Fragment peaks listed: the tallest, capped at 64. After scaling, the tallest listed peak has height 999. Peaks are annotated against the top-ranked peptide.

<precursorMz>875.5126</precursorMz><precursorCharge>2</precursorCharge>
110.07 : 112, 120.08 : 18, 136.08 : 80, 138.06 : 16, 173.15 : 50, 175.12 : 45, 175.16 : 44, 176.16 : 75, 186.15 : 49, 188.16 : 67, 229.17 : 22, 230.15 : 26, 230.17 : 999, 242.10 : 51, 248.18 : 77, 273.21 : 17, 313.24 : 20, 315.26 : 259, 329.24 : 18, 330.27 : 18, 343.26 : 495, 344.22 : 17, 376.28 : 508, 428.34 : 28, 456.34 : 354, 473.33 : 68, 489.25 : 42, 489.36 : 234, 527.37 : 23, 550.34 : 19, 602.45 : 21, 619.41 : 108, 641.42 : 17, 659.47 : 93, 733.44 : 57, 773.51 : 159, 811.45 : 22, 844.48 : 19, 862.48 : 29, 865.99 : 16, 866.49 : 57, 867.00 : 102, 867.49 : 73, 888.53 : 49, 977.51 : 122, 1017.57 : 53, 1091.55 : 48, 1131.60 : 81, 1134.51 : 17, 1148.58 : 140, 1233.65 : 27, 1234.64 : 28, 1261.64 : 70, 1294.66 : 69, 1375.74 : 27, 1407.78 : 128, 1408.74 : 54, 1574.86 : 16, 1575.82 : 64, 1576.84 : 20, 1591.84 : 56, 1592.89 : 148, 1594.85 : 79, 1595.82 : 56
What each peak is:
m/z 376.28: y1 +K[+229.1629]
m/z 489.36: y2 +I
m/z 602.45: y3 +I
m/z 659.47: y4 +G
m/z 773.51: y5 +N
m/z 888.53: y6 +D
m/z 1017.57: y7 +E
m/z 1131.60: y8 +N
m/z 1294.66: y9 +Y
m/z 1407.78: y10 +I
m/z 343.26: b1 +[+229.1629]-I
m/z 456.34: b2 +I
m/z 619.41: b3 +Y
m/z 733.44: b4 +N
m/z 862.48: b5 +E
m/z 977.51: b6 +D
m/z 1091.55: b7 +N
m/z 1148.58: b8 +G
m/z 1261.64: b9 +I
m/z 844.48: b5-H2O
m/z 315.26: a1
m/z 428.34: a2
m/z 866.49: precursor-H2O^2+
m/z 867.00: precursor-NH3^2+
m/z 136.08: imm. Y
m/z 230.17: cleaved tag
Rank 1: [+229.1629]-IIYNEDNGIIK[+229.1629]
Match confidence: confident, 99%
Alternative assignments: n/a
Theoretical neutral mass: 1749.0078 Da
Error: +1.6 ppm
Intensity explained: 73%
Bond coverage: 10 of 10
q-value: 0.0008
Protein match: Large ribosomal subunit protein uL4 (RPL4, P36578)
Protein positions: 209-219
Cleavage: one end was not made by the enzyme
Order not shown by the fragments: none

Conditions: In terms of species, the sample is from Homo sapiens. The sample: run type: fraction series; material: synovial tissue; mixed groups: rheumatoid arthritis pools and osteoarthritis pools; extract: high pH reversed-phase peptide fraction. Proteolysis: trypsin. Measured on Q Exactive (HCD).